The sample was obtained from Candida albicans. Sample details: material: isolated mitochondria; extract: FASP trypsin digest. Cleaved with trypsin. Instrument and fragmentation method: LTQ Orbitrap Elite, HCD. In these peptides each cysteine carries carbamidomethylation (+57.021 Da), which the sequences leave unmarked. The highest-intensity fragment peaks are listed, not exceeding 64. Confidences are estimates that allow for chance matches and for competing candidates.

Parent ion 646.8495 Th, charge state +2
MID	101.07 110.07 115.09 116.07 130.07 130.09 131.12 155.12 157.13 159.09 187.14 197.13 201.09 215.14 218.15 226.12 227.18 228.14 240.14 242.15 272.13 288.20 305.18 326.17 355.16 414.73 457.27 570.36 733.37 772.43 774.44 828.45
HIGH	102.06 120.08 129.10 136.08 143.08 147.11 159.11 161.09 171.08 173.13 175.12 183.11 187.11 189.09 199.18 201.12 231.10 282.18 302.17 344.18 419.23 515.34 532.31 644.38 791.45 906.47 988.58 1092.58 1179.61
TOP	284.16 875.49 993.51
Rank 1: LSVSDFENLIR - confident
Monoisotopic mass: 1291.6772 Da | Error: +5.6 ppm | Intensity explained: 40% | Cleavages seen: 9 of 10 | Source protein: ATPase expression protein 2, mitochondrial (CAALFM_C306740WA, Q5ADL2) | Residues: 224-234
Identified fragments:
102.06: immonium E
120.08: immonium F
173.13: a2
175.12: y1
183.11: b2-H2O
201.12: b2
282.18: b3-H2O
288.20: y2
515.34: y4
644.38: y5
791.45: y6
906.47: y7
993.51: y8
1092.58: y9
1179.61: y10
Probably mixed in: TSLITEILNSAK, charge 2, m/z 645.37; its peaks: y1 147.11, b2 189.09, y2 218.15, b3 302.17, y3 305.18, y4 419.23, y5 532.31, y7 774.44, y8 875.49, y9 988.58